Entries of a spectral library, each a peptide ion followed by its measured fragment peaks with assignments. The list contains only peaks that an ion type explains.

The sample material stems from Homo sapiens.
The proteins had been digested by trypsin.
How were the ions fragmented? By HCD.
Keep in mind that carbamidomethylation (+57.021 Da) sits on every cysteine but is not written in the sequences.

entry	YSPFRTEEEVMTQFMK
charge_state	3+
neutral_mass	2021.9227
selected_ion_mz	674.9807
(120.080, 39) "immonium F",(129.102, 9) "y1-H2O+",(130.086, 12) "y1-NH3+",(136.075, 92) "immonium Y",(147.112, 14) "y1+",
(223.107, 62) "a2+",(251.101, 33) "b2+",(278.151, 17) "y2+",(425.218, 16) "y3+",(654.326, 35) "y5+",
(785.363, 34) "y6+",(884.428, 14) "y7+",(886.918, 100) "y14++",(930.425, 28) "y15++"
Chance of being right: 99%

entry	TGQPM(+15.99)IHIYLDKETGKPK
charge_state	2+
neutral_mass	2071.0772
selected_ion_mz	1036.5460
(147.112, 3) "y1+",(226.155, 7) "y2-H2O+",(244.166, 32) "y2+",(287.136, 5) "b3+",(287.171, 5) "int(TGK)",
(358.178, 6) "int(PM(+15.99)I)",(530.328, 8) "y5+",(659.366, 8) "y6+",(717.369, 10) "b7-CH4SO+",(781.359, 9) "b7+",
(787.468, 26) "y7+",(861.483, 32) "y15-CH4SO++",(893.480, 45) "y15++",(893.981, 62) "y15++ iso1",(902.500, 10) "y8+",
(914.963, 36) "b16++",(1004.545, 100) "parent-CH4SO++",(1027.523, 18) "parent-H2O++",(1178.636, 25) "y10+",(1291.730, 9) "y11+",
(1428.782, 32) "y12+"
Chance of being right: 99%